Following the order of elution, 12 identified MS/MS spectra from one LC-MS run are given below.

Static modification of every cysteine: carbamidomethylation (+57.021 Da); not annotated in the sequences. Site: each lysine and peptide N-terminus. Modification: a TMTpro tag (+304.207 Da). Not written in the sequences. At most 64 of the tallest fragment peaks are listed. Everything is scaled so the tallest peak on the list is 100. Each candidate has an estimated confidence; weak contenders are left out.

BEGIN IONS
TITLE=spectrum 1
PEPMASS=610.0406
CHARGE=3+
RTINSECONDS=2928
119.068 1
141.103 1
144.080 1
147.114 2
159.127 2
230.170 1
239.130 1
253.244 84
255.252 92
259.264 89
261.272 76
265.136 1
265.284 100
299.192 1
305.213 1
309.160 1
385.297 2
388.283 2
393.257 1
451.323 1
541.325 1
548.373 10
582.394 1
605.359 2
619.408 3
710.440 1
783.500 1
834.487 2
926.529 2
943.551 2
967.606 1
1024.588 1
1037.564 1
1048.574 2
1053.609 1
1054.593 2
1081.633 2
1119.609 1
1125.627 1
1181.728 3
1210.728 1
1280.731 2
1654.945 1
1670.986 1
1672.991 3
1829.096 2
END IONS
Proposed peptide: KETNQAPK 0.90
Annotation: 305.213 [cleaved tag] | 451.323 [y1] | 541.325 [b4^2] | 548.373 [y2] | 605.359 [b5^2] | 619.408 [y3] | 967.606 [b3] | 1081.633 [b4] | 1280.731 [b6]

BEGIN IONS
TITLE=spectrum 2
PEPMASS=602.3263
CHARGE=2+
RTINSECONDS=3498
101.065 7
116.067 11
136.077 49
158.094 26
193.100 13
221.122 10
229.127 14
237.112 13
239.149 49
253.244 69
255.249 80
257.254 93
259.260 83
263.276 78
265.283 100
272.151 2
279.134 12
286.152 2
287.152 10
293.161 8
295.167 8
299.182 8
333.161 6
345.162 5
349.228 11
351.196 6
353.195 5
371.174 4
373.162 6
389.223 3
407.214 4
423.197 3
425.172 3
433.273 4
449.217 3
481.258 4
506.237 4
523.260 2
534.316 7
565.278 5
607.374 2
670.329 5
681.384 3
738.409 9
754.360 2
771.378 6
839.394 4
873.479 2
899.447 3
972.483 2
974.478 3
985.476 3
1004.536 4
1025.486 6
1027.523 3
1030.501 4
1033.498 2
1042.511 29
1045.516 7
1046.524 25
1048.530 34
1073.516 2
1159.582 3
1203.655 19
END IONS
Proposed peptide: QTFGYGAR 0.90
Annotation: 136.077 [imm Y] | 158.094 [y1-NH3] | 229.127 [y2-NH3] | 286.152 [y3-NH3] | 433.273 [b1] | 449.217 [y4-NH3] | 506.237 [y5-NH3] | 523.260 [y5] | 534.316 [b2] | 670.329 [y6] | 681.384 [b3] | 738.409 [b4] | 754.360 [y7-NH3] | 771.378 [y7]

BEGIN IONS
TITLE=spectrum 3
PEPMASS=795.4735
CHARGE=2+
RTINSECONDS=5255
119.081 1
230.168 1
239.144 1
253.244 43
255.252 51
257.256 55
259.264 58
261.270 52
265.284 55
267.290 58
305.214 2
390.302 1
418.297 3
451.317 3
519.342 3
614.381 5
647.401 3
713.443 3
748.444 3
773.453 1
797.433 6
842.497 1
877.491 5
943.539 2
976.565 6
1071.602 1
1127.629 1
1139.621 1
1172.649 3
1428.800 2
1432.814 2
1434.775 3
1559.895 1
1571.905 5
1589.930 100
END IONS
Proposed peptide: LTQTEVYK 0.90
Annotation: 305.214 [cleaved tag] | 390.302 [a1] | 418.297 [b1] | 451.317 [y1] | 519.342 [b2] | 614.381 [y2] | 647.401 [b3] | 713.443 [y3] | 748.444 [b4] | 842.497 [y4] | 877.491 [b5] | 943.539 [y5] | 976.565 [b6] | 1071.602 [y6] | 1139.621 [b7] | 1172.649 [y7] | 1589.930 [prec]

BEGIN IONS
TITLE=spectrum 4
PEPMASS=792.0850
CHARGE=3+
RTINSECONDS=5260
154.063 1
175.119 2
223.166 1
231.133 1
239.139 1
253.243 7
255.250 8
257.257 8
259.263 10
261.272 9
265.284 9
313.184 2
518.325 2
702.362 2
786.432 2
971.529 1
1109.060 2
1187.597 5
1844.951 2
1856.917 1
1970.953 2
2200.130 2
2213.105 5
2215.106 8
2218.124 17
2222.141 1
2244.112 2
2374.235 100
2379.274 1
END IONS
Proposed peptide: VNPFRPGDSEPSSVAVGAQR 0.90
Annotation: 175.119 [y1] | 518.325 [b2] | 702.362 [b10^2] | 971.529 [y10] | 1187.597 [y12] | 1844.951 [b15] | 1856.917 [y18] | 1970.953 [y19] | 2200.130 [b19] | 2374.235 [prec]

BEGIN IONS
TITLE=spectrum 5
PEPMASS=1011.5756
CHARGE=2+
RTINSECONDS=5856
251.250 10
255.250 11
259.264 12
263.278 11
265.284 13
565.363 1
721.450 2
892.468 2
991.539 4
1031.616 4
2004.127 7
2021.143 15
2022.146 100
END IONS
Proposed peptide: SGSLENVPNVGVNK 0.90
Annotation: 565.363 [y2] | 721.450 [y4] | 892.468 [b6] | 991.539 [b7] | 1031.616 [y7] | 2022.146 [prec]

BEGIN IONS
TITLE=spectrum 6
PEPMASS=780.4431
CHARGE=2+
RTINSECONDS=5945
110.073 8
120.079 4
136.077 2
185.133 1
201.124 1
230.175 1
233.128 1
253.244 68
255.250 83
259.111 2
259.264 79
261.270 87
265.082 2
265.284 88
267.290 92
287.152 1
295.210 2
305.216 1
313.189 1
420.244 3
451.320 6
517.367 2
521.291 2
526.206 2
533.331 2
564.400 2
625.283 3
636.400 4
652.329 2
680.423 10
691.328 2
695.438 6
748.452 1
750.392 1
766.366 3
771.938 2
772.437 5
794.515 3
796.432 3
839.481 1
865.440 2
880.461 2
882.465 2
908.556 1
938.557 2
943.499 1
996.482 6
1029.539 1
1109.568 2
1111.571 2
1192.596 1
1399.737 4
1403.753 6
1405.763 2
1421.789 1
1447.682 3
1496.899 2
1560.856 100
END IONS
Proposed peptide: SEMNVMIK 0.90
Annotation: 305.216 [cleaved tag] | 451.320 [y1] | 521.291 [b2] | 564.400 [y2] | 652.329 [b3] | 695.438 [y3] | 766.366 [b4] | 771.938 [prec-NH3^2] | 794.515 [y4] | 865.440 [b5] | 908.556 [y5] | 996.482 [b6] | 1109.568 [b7]

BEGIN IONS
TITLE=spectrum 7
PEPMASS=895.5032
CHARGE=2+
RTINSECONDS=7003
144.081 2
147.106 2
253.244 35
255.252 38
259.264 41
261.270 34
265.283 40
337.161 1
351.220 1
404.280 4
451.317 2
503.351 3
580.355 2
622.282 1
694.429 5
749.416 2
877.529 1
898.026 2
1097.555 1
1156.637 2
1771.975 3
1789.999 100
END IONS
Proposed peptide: VVMDYANLEK 0.90
Annotation: 404.280 [b1] | 451.317 [y1] | 503.351 [b2] | 580.355 [y2] | 749.416 [b4] | 1097.555 [b7] | 1789.999 [prec]

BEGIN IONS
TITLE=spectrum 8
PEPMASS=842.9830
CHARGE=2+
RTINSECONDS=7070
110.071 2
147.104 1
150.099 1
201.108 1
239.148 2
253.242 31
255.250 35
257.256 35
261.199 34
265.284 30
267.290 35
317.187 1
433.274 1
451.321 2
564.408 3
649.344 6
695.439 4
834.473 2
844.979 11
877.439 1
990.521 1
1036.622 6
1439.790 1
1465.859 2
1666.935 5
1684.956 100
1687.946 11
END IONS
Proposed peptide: QTDPMIMLK 0.90
Annotation: 433.274 [b1] | 451.321 [y1] | 564.408 [y2] | 649.344 [b3] | 695.439 [y3] | 834.473 [prec-NH3^2] | 877.439 [b5] | 990.521 [b6] | 1036.622 [y6] | 1684.956 [prec]

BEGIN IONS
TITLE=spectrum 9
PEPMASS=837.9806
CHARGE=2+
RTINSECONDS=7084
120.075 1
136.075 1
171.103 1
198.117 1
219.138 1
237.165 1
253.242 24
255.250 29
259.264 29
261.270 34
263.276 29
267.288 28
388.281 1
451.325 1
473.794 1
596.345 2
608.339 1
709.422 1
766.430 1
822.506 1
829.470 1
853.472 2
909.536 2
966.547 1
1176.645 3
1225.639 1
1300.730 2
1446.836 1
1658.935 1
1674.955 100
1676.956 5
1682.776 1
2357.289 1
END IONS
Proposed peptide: GFSLLSAEDK 0.90
Annotation: 451.325 [y1] | 596.345 [b3] | 709.422 [b4] | 766.430 [y4] | 822.506 [b5] | 829.470 [prec-NH3^2] | 853.472 [y5] | 909.536 [b6] | 966.547 [y6] | 1674.955 [prec]

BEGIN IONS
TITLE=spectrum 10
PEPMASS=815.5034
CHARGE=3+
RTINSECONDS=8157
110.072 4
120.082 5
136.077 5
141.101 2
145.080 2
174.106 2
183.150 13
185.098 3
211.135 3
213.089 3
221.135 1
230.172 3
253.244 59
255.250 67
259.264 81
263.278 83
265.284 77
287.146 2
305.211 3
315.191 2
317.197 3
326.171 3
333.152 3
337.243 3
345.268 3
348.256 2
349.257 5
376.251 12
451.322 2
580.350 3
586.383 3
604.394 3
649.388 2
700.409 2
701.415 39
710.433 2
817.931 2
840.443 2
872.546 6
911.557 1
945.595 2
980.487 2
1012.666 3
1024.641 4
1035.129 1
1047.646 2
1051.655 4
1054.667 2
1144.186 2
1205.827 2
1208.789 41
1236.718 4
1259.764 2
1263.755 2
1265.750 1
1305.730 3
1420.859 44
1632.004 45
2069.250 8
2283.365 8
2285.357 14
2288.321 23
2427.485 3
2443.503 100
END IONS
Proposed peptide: APLDIPIPDPVKEK 0.99
Annotation: 326.171 [internal PLD] | 348.256 [a1] | 376.251 [b1] | 451.322 [y1] | 586.383 [b3] | 649.388 [internal PLDIPI] | 701.415 [b4] | 872.546 [y10^2] | 911.557 [b6] | 1012.666 [y3] | 1024.641 [b7] | 1035.129 [y13^2] | 1208.789 [y5] | 1236.718 [b9] | 1420.859 [y7] | 2069.250 [y13]

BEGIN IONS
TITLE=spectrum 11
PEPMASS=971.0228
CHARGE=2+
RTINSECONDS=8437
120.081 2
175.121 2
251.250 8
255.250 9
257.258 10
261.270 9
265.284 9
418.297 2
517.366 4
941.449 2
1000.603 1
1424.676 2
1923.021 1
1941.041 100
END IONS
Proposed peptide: LVPTGLDFGQEGFTR 0.90
Annotation: 120.081 [imm F] | 175.121 [y1] | 418.297 [b1] | 517.366 [b2] | 941.449 [y8] | 1000.603 [b7] | 1424.676 [y13] | 1941.041 [prec]

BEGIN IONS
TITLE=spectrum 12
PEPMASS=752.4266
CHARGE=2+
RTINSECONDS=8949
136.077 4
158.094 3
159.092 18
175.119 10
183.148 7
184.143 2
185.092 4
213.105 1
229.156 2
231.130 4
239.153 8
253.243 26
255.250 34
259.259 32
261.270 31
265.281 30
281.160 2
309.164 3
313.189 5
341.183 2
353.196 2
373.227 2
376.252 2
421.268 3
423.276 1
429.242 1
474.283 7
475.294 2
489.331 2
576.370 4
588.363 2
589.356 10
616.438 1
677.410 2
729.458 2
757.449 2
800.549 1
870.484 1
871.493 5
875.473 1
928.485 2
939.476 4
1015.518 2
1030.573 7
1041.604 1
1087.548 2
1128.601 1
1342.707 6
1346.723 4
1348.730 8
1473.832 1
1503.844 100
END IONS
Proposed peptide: ALSPLEDWLR 0.90
Annotation: 158.094 [y1-NH3] | 159.092 [imm W] | 175.119 [y1] | 376.252 [b1] | 474.283 [y3] | 489.331 [b2] | 576.370 [b3] | 928.485 [y7] | 1015.518 [y8] | 1030.573 [b7] | 1128.601 [y9] | 1503.844 [prec]

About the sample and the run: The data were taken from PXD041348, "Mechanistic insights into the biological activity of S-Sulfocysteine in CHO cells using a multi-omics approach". Taxonomy: Cricetulus griseus. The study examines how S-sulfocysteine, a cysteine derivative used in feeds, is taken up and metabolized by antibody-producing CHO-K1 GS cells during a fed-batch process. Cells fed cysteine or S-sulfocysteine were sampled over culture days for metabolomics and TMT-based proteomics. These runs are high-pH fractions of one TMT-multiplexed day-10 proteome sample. Conditions of this sample: run type: fraction series; strain: CHO-K1 GS; material: cells; extract: tryptic peptides, high pH reversed-phase fraction; fraction: fraction 3. Protease for the digest: trypsin. Data acquired on timsTOF Pro.